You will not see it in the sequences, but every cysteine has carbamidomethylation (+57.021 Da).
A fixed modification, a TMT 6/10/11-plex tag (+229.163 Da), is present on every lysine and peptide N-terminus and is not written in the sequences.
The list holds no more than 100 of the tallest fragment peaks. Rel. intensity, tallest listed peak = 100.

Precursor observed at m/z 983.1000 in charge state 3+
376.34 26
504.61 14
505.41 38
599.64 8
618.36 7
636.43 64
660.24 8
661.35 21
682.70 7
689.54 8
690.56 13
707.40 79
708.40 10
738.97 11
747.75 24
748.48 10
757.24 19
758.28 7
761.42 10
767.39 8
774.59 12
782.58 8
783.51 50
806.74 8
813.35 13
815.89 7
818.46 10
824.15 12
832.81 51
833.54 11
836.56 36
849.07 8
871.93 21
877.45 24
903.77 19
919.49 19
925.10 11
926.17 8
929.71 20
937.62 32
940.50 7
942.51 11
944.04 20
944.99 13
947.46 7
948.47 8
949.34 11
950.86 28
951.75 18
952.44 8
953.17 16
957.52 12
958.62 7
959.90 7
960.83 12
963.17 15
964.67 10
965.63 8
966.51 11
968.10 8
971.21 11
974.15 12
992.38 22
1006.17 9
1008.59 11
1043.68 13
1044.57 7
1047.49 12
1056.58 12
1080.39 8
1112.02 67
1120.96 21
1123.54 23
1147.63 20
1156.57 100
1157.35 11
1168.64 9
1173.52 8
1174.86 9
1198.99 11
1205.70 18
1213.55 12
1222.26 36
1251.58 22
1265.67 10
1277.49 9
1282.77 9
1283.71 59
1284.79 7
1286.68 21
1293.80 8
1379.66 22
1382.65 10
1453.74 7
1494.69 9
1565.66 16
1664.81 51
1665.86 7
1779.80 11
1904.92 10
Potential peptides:
#1 NADMSEDMQQDAVDCATQ(deam)AMEK (confidence 0.99)
Modified residues: deamidation on Q18
Explained intensity: 64%
Bond coverage: 18 of 21
Protein: Dynein light chain 2, cytoplasmic (DYNLL2, Q96FJ2)
Protein positions: 10-31
Fragment annotation:
376.34 → y1
505.41 → y2
636.43 → y3
707.40 → y4
836.56 → y5
937.62 → y6
1008.59 → y7
1168.64 → y8
1283.71 → y9
1382.65 → y10
1453.74 → y11
849.07 → y13++
661.35 → b4
748.48 → b5
877.45 → b6
992.38 → b7
1123.54 → b8
1251.58 → b9
1379.66 → b10
1494.69 → b11
1565.66 → b12
783.51 → b12++
1664.81 → b13
832.81 → b13++
1779.80 → b14
1006.17 → b16++
1056.58 → b17++
1120.96 → b18++
1156.57 → b19++
1222.26 → b20++
1286.68 → b21++
618.36 → y3-H2O
818.46 → y5-H2O
919.49 → y6-H2O
1265.67 → y9-H2O
1293.80 → y21-H2O++
738.97 → b11-H2O++
774.59 → b12-H2O++
824.15 → b13-H2O++
1047.49 → b17-H2O++
1112.02 → b18-H2O++
1147.63 → b19-H2O++
708.40 → y4 13C
1284.79 → y9 13C
1665.86 → b13 13C

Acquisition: Source organism: Homo sapiens. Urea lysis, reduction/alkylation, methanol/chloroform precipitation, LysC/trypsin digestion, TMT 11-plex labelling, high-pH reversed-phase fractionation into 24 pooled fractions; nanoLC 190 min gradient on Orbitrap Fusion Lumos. Sample conditions: run type: fraction series; strain: Jurkat; material: cells; health: T-cell acute lymphoblastic leukemia cell line; time: 4 hours; tmt channels: vehicle (DMSO) x3, ALV1 1 µM, ALV2 1 µM; fraction: 16. Digested with trypsin. Instrument: Orbitrap Fusion Lumos (fragmentation by CID). Low-resolution MS/MS; allow 0.5 m/z on fragment masses.